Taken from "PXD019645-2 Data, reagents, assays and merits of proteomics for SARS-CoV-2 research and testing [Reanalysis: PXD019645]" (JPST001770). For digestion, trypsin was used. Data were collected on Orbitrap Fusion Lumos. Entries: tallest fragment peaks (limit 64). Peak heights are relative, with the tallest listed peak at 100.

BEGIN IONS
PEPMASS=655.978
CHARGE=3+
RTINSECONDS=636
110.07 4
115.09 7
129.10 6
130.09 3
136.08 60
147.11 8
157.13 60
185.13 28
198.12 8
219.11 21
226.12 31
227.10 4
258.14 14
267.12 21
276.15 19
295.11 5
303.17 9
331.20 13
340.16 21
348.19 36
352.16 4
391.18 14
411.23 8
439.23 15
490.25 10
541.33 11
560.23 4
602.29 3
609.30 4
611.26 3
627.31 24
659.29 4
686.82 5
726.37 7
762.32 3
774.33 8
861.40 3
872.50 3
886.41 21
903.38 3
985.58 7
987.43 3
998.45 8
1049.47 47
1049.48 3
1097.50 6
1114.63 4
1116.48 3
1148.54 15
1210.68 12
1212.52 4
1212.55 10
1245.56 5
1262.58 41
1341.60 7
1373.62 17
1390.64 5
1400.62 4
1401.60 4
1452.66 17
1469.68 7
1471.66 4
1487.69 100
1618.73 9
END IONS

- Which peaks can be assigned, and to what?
  1487.69 y12
157.13 a2
136.08 imm(Y)
1049.47 y8
1262.58 y10
348.19 b3
226.12 internal PQ
185.13 b2
627.31 y5
340.16 internal PQN
886.41 y7
267.12 internal YM-CO
276.15 y2
1373.62 y11-NH3
439.23 internal PQNV
1148.54 y9
258.14 y2-H2O
391.18 y3
490.25 y4
1618.73 y13
147.11 y1
198.12 internal PQ-CO
1469.68 y12-H2O
726.37 y6
129.10 y1-H2O
1245.56 y10-NH3
295.11 internal YM
686.82 y11-H2O 2+
1390.64 y11
560.23 internal YC(+57.02)VH
609.30 y5-H2O
352.16 internal HVD
110.07 imm(H)
762.32 internal PQNVYC(+57.02)
130.09 y1-NH3
602.29 internal PQNVY

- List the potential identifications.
  AIYMPQNVYC(+57.02)VHVDEK 99%

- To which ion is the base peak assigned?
  Peak m/z 1487.69 -> y12: the last 12 residues (PQNVYCVHVDEK), charge 1+.